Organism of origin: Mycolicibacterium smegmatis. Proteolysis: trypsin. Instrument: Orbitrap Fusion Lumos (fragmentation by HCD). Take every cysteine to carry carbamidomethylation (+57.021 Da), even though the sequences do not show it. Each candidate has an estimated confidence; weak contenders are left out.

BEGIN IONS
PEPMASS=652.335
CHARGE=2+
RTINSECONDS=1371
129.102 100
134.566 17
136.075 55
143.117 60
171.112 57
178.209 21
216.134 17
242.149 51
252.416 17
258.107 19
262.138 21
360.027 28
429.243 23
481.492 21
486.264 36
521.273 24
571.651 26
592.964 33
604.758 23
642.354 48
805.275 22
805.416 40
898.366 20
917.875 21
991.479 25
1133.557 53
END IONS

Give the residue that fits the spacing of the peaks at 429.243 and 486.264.
A gap of 57.021 fits glycine (G), residue mass 57.021.

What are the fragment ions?
  129.10 y1-H2O
  136.08 immonium Y
  143.12 a2
  171.11 b2
  242.15 b3
  258.11 internal AAD
  429.24 y4
  486.26 y5
  642.35 y7
  805.42 y8
  991.48 y10
  1133.56 y12

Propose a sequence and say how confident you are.
AVAADAYGVGPQGK
Assignment confidence: 99%
Other possibilities: n/a

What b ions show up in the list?
b2 and b3.

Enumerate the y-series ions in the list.
y4, y5, y7, y8, y10 and y12.